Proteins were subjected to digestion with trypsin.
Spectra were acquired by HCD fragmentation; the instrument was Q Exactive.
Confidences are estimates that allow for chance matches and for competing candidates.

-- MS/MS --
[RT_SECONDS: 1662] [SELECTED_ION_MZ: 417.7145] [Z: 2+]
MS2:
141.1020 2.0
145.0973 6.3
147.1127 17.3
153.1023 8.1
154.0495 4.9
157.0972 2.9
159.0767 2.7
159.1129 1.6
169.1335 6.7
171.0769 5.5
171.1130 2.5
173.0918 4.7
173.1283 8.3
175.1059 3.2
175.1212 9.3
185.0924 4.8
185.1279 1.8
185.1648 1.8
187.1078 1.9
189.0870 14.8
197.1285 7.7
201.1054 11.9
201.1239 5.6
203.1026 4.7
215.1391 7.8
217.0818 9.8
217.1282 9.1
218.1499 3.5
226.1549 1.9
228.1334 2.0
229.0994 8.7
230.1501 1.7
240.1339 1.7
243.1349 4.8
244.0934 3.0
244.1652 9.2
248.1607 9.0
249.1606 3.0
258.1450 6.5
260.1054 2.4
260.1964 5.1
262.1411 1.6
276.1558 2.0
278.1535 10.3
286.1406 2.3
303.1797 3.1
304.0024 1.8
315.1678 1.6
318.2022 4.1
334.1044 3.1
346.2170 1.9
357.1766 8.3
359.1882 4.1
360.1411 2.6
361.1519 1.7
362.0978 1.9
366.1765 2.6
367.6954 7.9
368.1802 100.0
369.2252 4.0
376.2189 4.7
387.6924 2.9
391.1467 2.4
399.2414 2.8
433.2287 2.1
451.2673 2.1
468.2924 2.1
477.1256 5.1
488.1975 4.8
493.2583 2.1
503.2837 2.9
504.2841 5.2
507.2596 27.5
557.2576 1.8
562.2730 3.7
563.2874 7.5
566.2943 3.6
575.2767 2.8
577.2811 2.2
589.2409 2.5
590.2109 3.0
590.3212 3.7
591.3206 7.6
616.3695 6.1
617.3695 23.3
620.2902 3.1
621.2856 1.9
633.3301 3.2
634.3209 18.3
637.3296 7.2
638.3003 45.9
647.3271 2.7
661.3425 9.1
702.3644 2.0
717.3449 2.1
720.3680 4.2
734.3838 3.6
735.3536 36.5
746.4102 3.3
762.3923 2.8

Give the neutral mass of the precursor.
Mass (neutral) 833.414 Da, computed as (m/z − 1.00728) × 2.

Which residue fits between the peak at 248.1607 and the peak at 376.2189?
Gap of 128.0582 observed, consistent with residue mass 128.0586 for glutamine (Q).

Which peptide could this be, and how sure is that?
VPMMQTK (prob. 0.99)

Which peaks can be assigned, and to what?
147.1127 is y1 | 169.1335 is a2 | 197.1285 is b2 | 230.1501 is y2-H2O | 248.1607 is y2 | 360.1411 is int(PMM) | 361.1519 is int(MQT) | 368.1802 is y6^2+ | 376.2189 is y3 | 391.1467 is int(MMQ) | 488.1975 is int(PMMQ) | 507.2596 is y4 | 620.2902 is y5-H2O | 638.3003 is y5 | 717.3449 is y6-H2O | 735.3536 is y6